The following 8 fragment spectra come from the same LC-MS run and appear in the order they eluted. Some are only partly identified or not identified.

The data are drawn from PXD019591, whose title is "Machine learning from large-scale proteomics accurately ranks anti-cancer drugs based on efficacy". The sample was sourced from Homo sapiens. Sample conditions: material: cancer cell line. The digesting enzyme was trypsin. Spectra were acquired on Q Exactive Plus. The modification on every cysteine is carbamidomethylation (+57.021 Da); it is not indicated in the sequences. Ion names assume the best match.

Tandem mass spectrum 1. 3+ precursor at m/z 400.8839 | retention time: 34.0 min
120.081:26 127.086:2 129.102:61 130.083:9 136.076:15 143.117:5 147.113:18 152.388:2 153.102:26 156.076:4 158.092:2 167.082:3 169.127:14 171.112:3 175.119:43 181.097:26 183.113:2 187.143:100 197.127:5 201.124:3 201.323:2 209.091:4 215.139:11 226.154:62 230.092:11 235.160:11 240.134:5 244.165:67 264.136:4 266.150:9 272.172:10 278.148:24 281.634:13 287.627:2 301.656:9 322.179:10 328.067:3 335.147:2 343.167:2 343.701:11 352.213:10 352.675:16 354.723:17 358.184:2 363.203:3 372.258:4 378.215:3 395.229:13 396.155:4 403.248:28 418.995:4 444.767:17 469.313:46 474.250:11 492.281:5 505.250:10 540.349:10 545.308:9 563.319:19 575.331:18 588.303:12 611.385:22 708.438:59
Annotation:
147.113 → y1+
244.165 → y2+
372.258 → y3+
469.313 → y4+
235.160 → y4++
540.349 → y5+
611.385 → y6+
708.438 → y7+
354.723 → y7++
403.248 → y8++
215.139 → b2+
396.155 → b3+
129.102 → y1-H2O+
226.154 → y2-H2O+
444.767 → y9-H3PO4++
197.127 → b2-H2O+
395.229 → b4-H3PO4+
492.281 → b5-H3PO4+
563.319 → b6-H3PO4+
187.143 → a2+
240.134 → internal PAA
266.150 → internal PPA
Proposed peptide: TIT(ph)PPAAPKPK (prob. 95%)
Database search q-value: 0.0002 | Protein: PHD finger protein 21A (PHF21A, Q96BD5)

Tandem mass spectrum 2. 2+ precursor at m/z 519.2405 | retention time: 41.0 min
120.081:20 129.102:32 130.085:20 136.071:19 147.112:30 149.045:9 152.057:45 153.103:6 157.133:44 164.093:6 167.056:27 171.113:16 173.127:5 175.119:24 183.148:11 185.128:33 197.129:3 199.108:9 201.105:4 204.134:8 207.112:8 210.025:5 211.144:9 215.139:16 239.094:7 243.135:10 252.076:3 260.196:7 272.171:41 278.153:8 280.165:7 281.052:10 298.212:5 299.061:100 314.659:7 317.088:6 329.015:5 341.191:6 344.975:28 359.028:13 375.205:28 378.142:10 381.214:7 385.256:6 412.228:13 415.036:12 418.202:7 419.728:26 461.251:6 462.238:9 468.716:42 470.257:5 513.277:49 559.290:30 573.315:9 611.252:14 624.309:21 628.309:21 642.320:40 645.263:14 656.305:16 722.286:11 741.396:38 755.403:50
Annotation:
147.112 → y1+
278.153 → y2+
375.205 → y3+
462.238 → y4+
559.290 → y5+
468.716 → y8++
199.108 → b2+
129.102 → y1-H2O+
130.085 → y1-NH3+
628.309 → y6-H3PO4+
314.659 → y6-H3PO4++
741.396 → y7-H3PO4+
419.728 → y8-H3PO4++
381.214 → b4-H3PO4+
645.263 → b6-H2O+
171.113 → a2+
378.142 → internal PLS(ph)
Proposed peptide: TPLS(ph)PSPMK (prob. 99%)
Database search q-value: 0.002 | Protein: Cytospin-A (SPECC1L, Q69YQ0)

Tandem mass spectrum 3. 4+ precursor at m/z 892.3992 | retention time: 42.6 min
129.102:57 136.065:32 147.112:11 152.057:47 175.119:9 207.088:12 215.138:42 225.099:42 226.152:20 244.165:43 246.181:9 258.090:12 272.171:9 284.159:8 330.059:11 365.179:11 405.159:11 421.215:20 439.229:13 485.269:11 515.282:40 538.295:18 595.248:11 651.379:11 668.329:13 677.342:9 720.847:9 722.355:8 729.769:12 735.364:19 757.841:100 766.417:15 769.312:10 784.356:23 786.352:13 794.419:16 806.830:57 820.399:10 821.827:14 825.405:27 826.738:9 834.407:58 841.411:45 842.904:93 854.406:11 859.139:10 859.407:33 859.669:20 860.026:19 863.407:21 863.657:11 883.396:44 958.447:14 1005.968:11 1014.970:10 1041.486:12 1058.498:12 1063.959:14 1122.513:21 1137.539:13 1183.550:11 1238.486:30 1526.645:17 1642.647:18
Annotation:
147.112 → y1+
244.165 → y2+
515.282 → y5+
769.312 → y7+
1238.486 → y11+
1642.647 → y14+
821.827 → y14++
1063.959 → y19++
225.099 → b2+
439.229 → b4+
538.295 → b5+
651.379 → b6+
766.417 → b7+
677.342 → b12++
720.847 → b13++
1526.645 → b27++
129.102 → y1-H2O+
226.152 → y2-H2O+
1014.970 → y19-H3PO4++
1058.498 → y20-H3PO4++
207.088 → b2-H2O+
421.215 → b4-H2O+
668.329 → b12-H2O++
405.159 → internal PCF
485.269 → internal PTASK
Proposed peptide: HSTIVLDTNDKESPTASKPCFPENESS(ph)PSSPK (prob. 60%); or HSTIVLDTNDKESPTASKPCFPENES(ph)SPSSPK (prob. 20%); or HSTIVLDTNDKESPTASKPCFPENESSPSS(ph)PK (prob. 5%)
The fragments leave the site open.
Protein: Rho GTPase-activating protein 12 (ARHGAP12, Q8IWW6)

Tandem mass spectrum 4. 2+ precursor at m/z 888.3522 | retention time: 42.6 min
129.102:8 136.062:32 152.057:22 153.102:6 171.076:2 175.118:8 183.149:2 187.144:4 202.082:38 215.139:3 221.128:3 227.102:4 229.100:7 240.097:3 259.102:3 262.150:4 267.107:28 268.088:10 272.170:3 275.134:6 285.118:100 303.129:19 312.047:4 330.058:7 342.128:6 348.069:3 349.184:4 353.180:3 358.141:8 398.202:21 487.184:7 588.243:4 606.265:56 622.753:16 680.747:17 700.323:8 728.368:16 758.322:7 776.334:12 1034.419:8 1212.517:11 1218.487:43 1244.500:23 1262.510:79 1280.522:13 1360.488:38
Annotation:
175.118 → y1+
262.150 → y2+
349.184 → y3+
606.265 → y5+
1360.488 → y11+
680.747 → y11++
202.082 → b2+
303.129 → b3+
776.334 → y7-H3PO4+
1034.419 → y9-H3PO4+
1262.510 → y11-H3PO4+
285.118 → b3-H2O+
398.202 → b4-H2O+
275.134 → a3+
187.144 → internal TL-CO
215.139 → internal TL
229.100 → internal PM
358.141 → internal PME
487.184 → internal PMEE
Proposed peptide: NSTLPMEETS(ph)PCSSR (prob. 85%); or NSTLPMEET(ph)SPCSSR (prob. 10%)
The fragments leave the site open.
Protein: Histone-lysine N-methyltransferase SETD2 (SETD2, Q9BYW2)

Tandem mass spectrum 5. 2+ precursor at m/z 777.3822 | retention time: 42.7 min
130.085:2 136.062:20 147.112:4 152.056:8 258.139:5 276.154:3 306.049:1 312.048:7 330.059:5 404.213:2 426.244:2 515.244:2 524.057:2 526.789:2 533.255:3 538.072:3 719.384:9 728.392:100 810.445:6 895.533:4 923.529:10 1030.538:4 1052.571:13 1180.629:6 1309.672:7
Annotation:
147.112 → y1+
276.154 → y2+
404.213 → y3+
533.255 → y4+
1030.538 → y9+
130.085 → y1-NH3+
515.244 → y4-H2O+
426.244 → b4-H3PO4+
810.445 → b8-H3PO4+
923.529 → b9-H3PO4+
1052.571 → b10-H3PO4+
526.789 → b10-H3PO4++
1180.629 → b11-H3PO4+
1309.672 → b12-H3PO4+
728.392 → precursor-H3PO4++
Proposed peptide: S(ph)LSRPSSLIEQEK (prob. 60%); or SLS(ph)RPSSLIEQEK (prob. 35%)
The fragments leave the site open.
Protein: A-kinase anchor protein 13 (AKAP13, Q12802)

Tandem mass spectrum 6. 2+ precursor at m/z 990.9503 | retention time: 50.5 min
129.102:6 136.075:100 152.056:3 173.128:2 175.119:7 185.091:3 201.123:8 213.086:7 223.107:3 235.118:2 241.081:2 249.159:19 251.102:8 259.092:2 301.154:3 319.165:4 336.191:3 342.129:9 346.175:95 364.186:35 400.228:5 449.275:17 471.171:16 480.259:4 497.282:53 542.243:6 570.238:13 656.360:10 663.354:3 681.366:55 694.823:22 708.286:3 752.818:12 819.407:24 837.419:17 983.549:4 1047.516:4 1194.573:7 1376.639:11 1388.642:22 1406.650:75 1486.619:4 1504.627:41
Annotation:
175.119 → y1+
400.228 → y3+
497.282 → y4+
681.366 → y6+
1504.627 → y13+
752.818 → y13++
201.123 → b2+
364.186 → b3+
480.259 → y4-NH3+
663.354 → y6-H2O+
837.419 → y8-H3PO4+
1194.573 → y11-H3PO4+
1406.650 → y13-H3PO4+
1486.619 → y13-H2O+
346.175 → b3-H2O+
173.128 → a2+
336.191 → a3+
185.091 → internal PS
213.086 → internal PD
223.107 → internal SY-CO
241.081 → internal EE-H2O
251.102 → internal SY
259.092 → internal EE
342.129 → internal PDE
471.171 → internal PDEE
570.238 → internal PDEEV
136.075 → imm Y
Proposed peptide: ISYIPDEEVSS(ph)PSPPQR (prob. 75%); or ISYIPDEEVS(ph)SPSPPQR (prob. 20%)
The fragments leave the site open.
Protein: Insulin-like growth factor 2 mRNA-binding protein 2 (IGF2BP2, Q9Y6M1)

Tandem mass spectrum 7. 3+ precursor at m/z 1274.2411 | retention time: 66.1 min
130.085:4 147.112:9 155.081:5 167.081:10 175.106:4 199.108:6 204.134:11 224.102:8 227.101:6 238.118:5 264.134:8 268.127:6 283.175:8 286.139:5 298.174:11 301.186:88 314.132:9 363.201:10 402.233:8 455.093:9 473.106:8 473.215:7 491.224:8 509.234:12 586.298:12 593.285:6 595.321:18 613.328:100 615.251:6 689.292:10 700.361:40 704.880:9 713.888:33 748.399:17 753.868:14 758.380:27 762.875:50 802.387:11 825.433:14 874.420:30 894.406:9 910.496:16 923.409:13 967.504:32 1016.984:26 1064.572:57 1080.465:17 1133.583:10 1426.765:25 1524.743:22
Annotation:
147.112 → y1+
204.134 → y2+
301.186 → y3+
402.233 → y4+
613.328 → y7+
700.361 → y8+
910.496 → y10+
1064.572 → y12+
1524.743 → y16+
762.875 → y16++
923.409 → y19++
689.292 → b7+
1080.465 → b10+
130.085 → y1-NH3+
283.175 → y3-H2O+
595.321 → y7-H2O+
1133.583 → y13-H3PO4+
1426.765 → y16-H3PO4+
713.888 → y16-H3PO4++
753.868 → y16-H2O++
874.420 → y19-H3PO4++
1016.984 → y22-H3PO4++
155.081 → internal PG
199.108 → internal TP
227.101 → internal PE
286.139 → internal VAD
298.174 → internal PVT
314.132 → internal PES
615.251 → internal PGS(ph)PPV
Proposed peptide: AMVADNSLYDPESPVTPSTPGS(ph)PPVS(ph)PGPLSPGGTPGK (prob. 90%)
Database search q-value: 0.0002 | Protein: RELT-like protein 1 (RELL1, Q8IUW5)

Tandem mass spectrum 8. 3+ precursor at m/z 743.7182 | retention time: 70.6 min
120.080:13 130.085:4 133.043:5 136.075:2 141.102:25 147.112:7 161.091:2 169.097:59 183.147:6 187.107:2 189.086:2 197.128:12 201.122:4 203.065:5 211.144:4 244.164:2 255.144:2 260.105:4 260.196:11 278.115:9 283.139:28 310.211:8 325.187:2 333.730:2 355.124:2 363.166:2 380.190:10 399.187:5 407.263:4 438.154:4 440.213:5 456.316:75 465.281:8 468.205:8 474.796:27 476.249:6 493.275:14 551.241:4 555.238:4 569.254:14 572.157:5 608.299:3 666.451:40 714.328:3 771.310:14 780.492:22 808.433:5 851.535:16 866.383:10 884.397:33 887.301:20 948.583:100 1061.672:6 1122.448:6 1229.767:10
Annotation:
147.112 → y1+
260.196 → y2+
456.316 → y4+
666.451 → y6+
333.730 → y6++
780.492 → y7+
851.535 → y8+
948.583 → y9+
474.796 → y9++
1061.672 → y10+
1229.767 → y12+
189.086 → b2+
572.157 → b5+
887.301 → b8+
130.085 → y1-NH3+
161.091 → a2+
141.102 → internal PA-CO
169.097 → internal PA
183.147 → internal IP-CO
197.128 → internal PV
201.122 → internal LS
203.065 → internal SD
211.144 → internal IP
283.139 → internal PAN
310.211 → internal IPV
325.187 → internal NPI
380.190 → internal PANP
407.263 → internal PIPV
493.275 → internal PANPI
Proposed peptide: TSS(ph)TDLSDIPALPANPIPVIK (prob. 60%); or TSST(ph)DLSDIPALPANPIPVIK (prob. 25%); or TS(ph)STDLSDIPALPANPIPVIK (prob. 5%)
The fragments leave the site open.
Protein: Poly(A) polymerase alpha (PAPOLA, P51003)